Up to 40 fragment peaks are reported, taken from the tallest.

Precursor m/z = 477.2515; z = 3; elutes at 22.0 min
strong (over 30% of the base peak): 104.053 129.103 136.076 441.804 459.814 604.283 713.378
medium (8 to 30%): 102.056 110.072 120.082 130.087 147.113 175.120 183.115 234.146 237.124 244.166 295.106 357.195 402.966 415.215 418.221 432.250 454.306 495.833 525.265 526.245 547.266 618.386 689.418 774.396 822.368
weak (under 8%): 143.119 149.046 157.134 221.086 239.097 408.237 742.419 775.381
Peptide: RFNEGLGLQHMK, 0.99
Modified residues: none
Molecular formula: C62H100N20O17S
Share of listed intensity explained: 46%
Fragment annotation:
147.113	y1
415.215	y3
713.378	y6
357.195	y6++
418.221	b3
547.266	b4
604.283	b5
774.396	b7
129.103	y1-H2O
130.087	y1-NH3
525.265	y4-H2O
526.245	y4-NH3
102.056	imm(E)
104.053	imm(M)
110.072	imm(H)
120.082	imm(F)

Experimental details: The biological material was derived from Saccharomyces cerevisiae. Recorded for this sample: material: mitochondria; genotype: wild type; method: Orbitrap Exploris 480, DDA positive mode. Proteins were proteolysed with trypsin. Method used for fragmentation: HCD.